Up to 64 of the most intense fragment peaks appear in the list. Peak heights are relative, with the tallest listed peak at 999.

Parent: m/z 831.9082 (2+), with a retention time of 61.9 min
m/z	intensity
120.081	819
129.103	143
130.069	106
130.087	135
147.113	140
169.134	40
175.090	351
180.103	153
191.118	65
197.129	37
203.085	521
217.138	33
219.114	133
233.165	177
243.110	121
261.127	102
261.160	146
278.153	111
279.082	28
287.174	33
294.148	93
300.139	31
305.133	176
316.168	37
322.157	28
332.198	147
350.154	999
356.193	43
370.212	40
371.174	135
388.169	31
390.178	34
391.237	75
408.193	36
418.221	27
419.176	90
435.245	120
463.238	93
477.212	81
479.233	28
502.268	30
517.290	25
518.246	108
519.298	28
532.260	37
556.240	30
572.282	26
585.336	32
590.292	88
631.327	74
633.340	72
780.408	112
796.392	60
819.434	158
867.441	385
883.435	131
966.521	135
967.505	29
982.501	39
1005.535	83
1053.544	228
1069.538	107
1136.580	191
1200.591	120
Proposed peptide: MAFLM[+15.9949]SVSFNQLMK 0.99
PTMs: oxidation on M5 | Chemical formula: C74H119N17O20S3 | Theoretical neutral mass: 1661.7979 Da | Mass error: +2.3 ppm | Share of listed intensity explained: 74% | Cleavages seen: 12 of 13 | Source protein: Glucokinase regulatory protein (GCKR, Q14397) | Location: 113-126 | Species: Homo sapiens | Neutral mass: 1661.802 Da | Residues whose order the peaks leave open: M1-A2
Peak labels: Imm-F 120.08, y1-H2O 129.10, y1-NH3 130.09, y1 147.11, a2 175.09, int AF-CO 191.12, b2 203.09, int AF 219.11, int FL-CO 233.17, int NQ 243.11, y2-NH3 261.13, int FL 261.16, y2 278.15, a3 322.16, int AFL 332.20, b3 350.15, int NQL 356.19, int FNQ 390.18, y3 391.24, int FLM[+15.9949] 408.19, a4 435.25, b4 463.24, int SFNQ 477.21, int AFLM[+15.9949] 479.23, y4-NH3 502.27, y4 519.30, y5 633.34, y6 780.41, y7 867.44, y8 966.52, y9 1053.54, y10-CH4SO 1136.58, y10 1200.59

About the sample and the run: The sample was sourced from Homo sapiens. enzyme=trypsin. For these spectra the fragmentation method was HCD.